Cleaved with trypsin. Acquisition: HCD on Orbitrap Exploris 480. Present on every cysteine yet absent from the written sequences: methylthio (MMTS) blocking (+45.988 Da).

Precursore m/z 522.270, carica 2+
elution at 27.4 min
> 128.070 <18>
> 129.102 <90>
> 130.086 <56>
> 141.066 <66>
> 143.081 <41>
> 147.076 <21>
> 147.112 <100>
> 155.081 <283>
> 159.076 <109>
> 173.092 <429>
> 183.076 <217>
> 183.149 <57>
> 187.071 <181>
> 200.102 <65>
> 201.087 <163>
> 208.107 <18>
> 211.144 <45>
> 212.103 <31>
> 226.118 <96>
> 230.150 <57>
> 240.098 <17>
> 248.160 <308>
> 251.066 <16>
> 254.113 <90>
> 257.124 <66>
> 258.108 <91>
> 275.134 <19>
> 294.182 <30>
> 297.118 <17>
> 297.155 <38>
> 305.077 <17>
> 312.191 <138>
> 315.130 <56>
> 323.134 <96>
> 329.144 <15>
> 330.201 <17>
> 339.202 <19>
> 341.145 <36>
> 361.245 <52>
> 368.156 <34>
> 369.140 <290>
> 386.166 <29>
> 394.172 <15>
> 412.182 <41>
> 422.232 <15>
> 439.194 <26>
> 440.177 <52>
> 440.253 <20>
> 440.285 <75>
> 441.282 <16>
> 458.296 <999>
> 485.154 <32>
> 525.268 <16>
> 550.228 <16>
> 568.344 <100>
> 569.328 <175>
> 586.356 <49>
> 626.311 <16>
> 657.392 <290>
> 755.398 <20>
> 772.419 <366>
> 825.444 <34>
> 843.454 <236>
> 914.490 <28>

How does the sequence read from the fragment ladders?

The precursor sits at m/z 522.270 with charge 2+, so the neutral mass is 1042.525 Da.

y ladder as read from the C-terminus, with water plus a proton (19.018) as the base:
y1 147.112: +128.094 = K
y2 248.160: +101.048 = T
y3 361.245: +113.085 = L/I
y4 458.296: +97.051 = P
y5 586.356: +128.060 = Q
y6 657.392: +71.036 = A
y7 772.419: +115.027 = D
y8 843.454: +71.035 = A
y9 914.490: +71.036 = A
Step from the final y ion to the whole peptide (MH+): 129.04 = E

The peptide matched here is EAADAQPLTK; its mass is calculated as 1042.529 Da. The masses do not tell L from I, so that choice is not read from the ladders.

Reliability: firm, 99%
Annotated peaks: y1-18 (129.10); y1-17 (130.09); internal AA (143.08); y1 (147.11); internal AD-28 (159.08); a2 (173.09); b2-18 (183.08); internal PL-28 (183.15); internal AD (187.07); internal AQ (200.10); b2 (201.09); internal PL (211.14); internal QP (226.12); y2-18 (230.15); y2 (248.16); b3-18 (254.11); internal AAD (258.11); internal PLT-18 (294.18); internal AQP (297.16); internal PLT (312.19); internal DAQ (315.13); internal AADA (329.14); internal QPL (339.20); y3 (361.25); b4-18 (369.14); internal ADAQ (386.17); internal DAQP (412.18); y8^2+ (422.23); b5-18 (440.18); internal QPLT (440.25); y4-18 (440.29); y4 (458.30); y5-18 (568.34); y5-17 (569.33); y5 (586.36); y6 (657.39); y7-17 (755.40); y7 (772.42); y8-18 (825.44); y8 (843.45); y9 (914.49)